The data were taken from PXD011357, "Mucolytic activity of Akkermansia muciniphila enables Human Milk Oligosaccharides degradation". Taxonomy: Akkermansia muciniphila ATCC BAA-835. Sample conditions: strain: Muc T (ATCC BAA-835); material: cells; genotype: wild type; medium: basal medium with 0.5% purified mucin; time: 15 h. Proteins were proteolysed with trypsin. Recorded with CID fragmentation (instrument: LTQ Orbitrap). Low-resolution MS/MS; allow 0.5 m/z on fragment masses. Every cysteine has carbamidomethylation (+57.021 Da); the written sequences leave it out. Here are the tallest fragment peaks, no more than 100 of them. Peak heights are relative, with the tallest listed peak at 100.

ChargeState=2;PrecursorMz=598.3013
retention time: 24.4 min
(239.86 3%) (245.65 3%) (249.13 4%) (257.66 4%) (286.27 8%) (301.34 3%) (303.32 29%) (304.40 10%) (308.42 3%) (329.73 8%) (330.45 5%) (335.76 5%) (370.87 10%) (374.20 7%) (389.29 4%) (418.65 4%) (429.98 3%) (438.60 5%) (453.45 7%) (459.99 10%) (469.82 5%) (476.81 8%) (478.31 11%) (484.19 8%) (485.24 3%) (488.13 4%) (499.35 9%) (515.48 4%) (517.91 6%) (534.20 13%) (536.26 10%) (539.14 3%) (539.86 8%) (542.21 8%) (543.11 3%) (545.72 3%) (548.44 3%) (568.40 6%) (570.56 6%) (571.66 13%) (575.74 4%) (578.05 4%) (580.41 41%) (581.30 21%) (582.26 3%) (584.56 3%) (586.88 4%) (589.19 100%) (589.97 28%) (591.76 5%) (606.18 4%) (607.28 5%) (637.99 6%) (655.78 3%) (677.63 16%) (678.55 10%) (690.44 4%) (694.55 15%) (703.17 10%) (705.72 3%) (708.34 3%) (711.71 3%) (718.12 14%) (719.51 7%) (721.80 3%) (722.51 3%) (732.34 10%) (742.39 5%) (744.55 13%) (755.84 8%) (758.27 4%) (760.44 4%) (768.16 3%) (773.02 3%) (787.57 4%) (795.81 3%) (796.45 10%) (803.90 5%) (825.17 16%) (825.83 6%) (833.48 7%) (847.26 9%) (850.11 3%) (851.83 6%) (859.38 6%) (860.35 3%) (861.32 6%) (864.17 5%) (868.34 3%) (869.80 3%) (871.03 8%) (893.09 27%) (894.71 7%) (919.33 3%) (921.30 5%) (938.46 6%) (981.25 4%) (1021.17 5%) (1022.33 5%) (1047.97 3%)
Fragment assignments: 478.31 [y4], 825.17 [y7], 370.87 [b4], 718.12 [b7], 459.99 [y4-H2O], 921.30 [y8-NH3]
Sequence: ASVIFAEDTSR (firm, 98%)
Modifications: none | Chemical formula: C51H82N14O19 | Mass error: -0.0 ppm | Protein match: Verru_Chthon cassette protein A (Amuc_0172, B2ULX2) | Organism: Akkermansia muciniphila | Measured neutral mass: 1194.588 Da | Order not shown by the fragments: A1-I4, F5-E7, D8-R11